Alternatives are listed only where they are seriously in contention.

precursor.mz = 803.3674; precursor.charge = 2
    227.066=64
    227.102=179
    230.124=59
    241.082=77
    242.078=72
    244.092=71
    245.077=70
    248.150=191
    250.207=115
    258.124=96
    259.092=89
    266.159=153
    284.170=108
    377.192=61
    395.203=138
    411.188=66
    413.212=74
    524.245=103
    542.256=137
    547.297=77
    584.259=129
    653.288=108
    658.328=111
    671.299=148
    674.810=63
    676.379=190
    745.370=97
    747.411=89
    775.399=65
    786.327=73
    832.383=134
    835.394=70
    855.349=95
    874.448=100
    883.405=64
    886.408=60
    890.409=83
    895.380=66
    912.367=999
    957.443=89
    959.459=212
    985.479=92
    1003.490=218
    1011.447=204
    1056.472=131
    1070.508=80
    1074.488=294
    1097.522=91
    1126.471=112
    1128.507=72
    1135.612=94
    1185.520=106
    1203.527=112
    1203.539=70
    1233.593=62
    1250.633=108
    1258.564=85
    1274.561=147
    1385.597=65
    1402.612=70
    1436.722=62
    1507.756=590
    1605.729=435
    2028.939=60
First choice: AWDK[Label:2H(4)]ES[Phospho]EPAEEVK[Label:2H(4)] (near certain)
Modifications: a SILAC label on K4, phosphorylation on S6 and a SILAC label on K13 | Elemental formula: C66H93[2H]8N16O28P | Monoisotopic mass: 1604.7211 Da | Explained intensity: 21% | Cleavages seen: 4 of 12 | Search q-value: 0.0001 | Protein: DNA polymerase alpha catalytic subunit (POLA1, P09884) | Organism: Homo sapiens | Neutral mass: 1604.720 Da | Stretches of unproven order: A1-W2, K4-E7, P8-E11, V12-K13
Fragment assignments: y2 250.207, b2 258.124, y11(2+) 674.810, y6 676.379, b7-H3PO4 832.383, y8-H3PO4 874.448, y9-H3PO4 1003.490, y10-H3PO4 1135.612, y10 1233.593, y11-H3PO4 1250.633, b11-H3PO4 1258.564, y12-H3PO4 1436.722, precursor 1605.729

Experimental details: The material is from Homo sapiens. Proteins were subjected to digestion with trypsin. The peptides were measured on Q Exactive HF-X. Peaks come from MaxQuant's processed lists, in which most multiply charged fragments are given as 1+.